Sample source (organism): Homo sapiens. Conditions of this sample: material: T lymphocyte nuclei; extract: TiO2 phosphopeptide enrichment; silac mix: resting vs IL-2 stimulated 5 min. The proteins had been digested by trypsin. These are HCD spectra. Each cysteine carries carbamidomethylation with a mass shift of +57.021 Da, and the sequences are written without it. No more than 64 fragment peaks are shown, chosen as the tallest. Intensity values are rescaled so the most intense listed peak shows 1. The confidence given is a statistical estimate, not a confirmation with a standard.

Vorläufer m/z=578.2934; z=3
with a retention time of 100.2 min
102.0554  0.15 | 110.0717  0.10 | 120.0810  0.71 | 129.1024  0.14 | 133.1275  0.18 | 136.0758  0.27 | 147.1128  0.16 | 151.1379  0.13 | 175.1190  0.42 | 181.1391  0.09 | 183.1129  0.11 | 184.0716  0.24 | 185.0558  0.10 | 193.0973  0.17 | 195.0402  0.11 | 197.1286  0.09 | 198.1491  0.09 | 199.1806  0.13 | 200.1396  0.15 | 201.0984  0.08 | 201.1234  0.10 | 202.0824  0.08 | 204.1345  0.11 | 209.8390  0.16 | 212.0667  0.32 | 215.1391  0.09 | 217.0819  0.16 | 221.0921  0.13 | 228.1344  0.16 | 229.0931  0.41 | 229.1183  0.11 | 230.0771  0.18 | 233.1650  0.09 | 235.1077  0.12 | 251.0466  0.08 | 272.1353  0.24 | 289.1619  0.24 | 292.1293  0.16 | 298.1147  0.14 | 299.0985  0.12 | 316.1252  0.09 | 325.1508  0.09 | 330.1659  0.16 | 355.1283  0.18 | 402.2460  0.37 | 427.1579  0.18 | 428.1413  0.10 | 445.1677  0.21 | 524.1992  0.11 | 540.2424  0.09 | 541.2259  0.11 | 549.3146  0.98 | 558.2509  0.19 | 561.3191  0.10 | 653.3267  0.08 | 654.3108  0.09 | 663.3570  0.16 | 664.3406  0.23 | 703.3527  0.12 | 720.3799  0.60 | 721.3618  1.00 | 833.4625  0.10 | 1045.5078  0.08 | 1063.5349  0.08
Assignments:
m/z 175.1190: y1+
m/z 289.1619: y2+
m/z 402.2460: y3+
m/z 549.3146: y4+
m/z 663.3570: y5+
m/z 720.3799: y6+
m/z 833.4625: y7+
m/z 229.0931: b2+
m/z 316.1252: b3+
m/z 445.1677: b4+
m/z 558.2509: b5+
m/z 272.1353: y2-NH3+
m/z 703.3527: y6-NH3+
m/z 1045.5078: y9-NH3+
m/z 212.0667: b2-NH3+
m/z 298.1147: b3-H2O+
m/z 299.0985: b3-NH3+
m/z 427.1579: b4-H2O+
m/z 428.1413: b4-NH3+
m/z 540.2424: b5-H2O+
m/z 541.2259: b5-NH3+
m/z 653.3267: b6-H2O+
m/z 654.3108: b6-NH3+
m/z 201.0984: a2+
m/z 184.0716: internal NS-H2O
m/z 200.1396: internal LN-CO
m/z 201.1234: internal N(deam)L-CO
m/z 202.0824: internal NS
m/z 217.0819: internal SE
m/z 228.1344: internal LN
m/z 229.1183: internal N(deam)L
m/z 230.0771: internal NN(deam)
m/z 330.1659: internal SEL
m/z 102.0554: immonium E
m/z 120.0810: immonium F
Candidates:
1. NNSELLNN(deam)LGNFINR [55%]
2. NNSELLN(deam)NLGNFINR [40%]
From protein: Methionine--tRNA ligase, cytoplasmic (MARS1, P56192)
Residues: 642-656
Measured neutral mass: 1731.858 Da